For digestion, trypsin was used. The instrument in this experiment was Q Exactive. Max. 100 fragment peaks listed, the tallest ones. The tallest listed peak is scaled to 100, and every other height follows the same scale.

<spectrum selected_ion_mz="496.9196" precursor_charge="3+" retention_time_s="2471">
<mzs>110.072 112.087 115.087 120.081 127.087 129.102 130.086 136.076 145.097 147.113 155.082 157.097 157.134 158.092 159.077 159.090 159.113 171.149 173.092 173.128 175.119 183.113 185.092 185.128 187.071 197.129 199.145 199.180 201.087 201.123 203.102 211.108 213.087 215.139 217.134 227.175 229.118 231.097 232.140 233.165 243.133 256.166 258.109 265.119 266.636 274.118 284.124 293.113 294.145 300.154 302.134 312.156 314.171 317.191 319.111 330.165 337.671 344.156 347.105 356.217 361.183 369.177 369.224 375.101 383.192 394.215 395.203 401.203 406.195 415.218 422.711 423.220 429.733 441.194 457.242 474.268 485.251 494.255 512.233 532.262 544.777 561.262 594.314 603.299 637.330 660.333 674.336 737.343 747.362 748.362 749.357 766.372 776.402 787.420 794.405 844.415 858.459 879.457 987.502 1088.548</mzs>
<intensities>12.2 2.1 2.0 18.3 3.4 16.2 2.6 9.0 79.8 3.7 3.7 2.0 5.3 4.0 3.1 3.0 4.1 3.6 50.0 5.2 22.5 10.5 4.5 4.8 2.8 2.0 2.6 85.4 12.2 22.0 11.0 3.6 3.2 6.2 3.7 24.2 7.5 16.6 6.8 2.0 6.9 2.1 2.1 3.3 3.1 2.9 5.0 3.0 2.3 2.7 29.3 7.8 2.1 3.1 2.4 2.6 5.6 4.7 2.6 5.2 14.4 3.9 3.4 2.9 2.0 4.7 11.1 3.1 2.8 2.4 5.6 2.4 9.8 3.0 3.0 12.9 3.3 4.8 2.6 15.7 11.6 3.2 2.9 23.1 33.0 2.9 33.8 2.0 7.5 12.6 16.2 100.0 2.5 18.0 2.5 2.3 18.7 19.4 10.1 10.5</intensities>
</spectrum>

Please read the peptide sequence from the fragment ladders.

The precursor, m/z 496.9196 with charge state 3+, has neutral mass 1487.737 Da.

y series, read from the C-terminus, starting from water plus a proton (19.018):
y1 175.119: +156.101 = R
y2 232.140: +57.021 = G
y3 395.203: +163.063 = Y
y4 532.262: +137.059 = H
y5 603.299: +71.037 = A
y6 674.336: +71.037 = A
y7 787.420: +113.084 = L/I
y8 858.459: +71.039 = A
y9 987.502: +129.043 = E
y10 1088.548: +101.046 = T
What remains between the final y ion and the whole peptide (MH+)? 400.20 = an open gap

b ions, from the N-terminus, starting at a proton (1.007):
b2 173.092: +172.085 = a gap, perhaps A + T
b3 302.134: +129.042 = E
b4 401.203: +99.069 = V

Sequence with mass gaps: [172.085 Da]EVTEALAAHYGR. Leu and Ile weigh the same, so both are written L.

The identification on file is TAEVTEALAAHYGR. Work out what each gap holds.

172.085: TA, 172.085 by calculation
Calculated mass 1487.737 Da; observed 1487.737 Da.

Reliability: 99%
Peak labels: 145.097: a2, 173.092: b2, 674.336: y6, 302.134: b3, 603.299: y5, 175.119: y1, 201.123: internal VT, 858.459: y8, 787.420: y7, 231.097: internal TE, 532.262: y4, 201.087: internal AE, 110.072: immonium H, 544.777: y10^2, 395.203: y3, 203.102: internal TE-CO, 183.113: internal VT-H2O, 1088.548: y10, 987.502: y9, 429.733: y8^2, 136.076: immonium Y, 312.156: internal EVT-H2O, 229.118: internal EV, 232.140: y2, 337.671: y6^2, 157.134: internal AL-CO, 173.128: internal VT-CO, 284.124: b3-H2O, 185.128: internal AL, 494.255: y9^2, 394.215: y7^2, 158.092: y1-NH3, 155.082: b2-H2O, 211.108: internal EV-H2O, 485.251: y9-H2O^2, 213.087: internal TE-H2O, 266.636: y4^2, 401.203: b4, 594.314: y11^2, 300.154: internal AEV, 330.165: internal EVT, 415.218: internal TEAL, 314.171: internal EAL, 256.166: internal ALA, 112.087: immonium R-NH3, 383.192: b4-H2O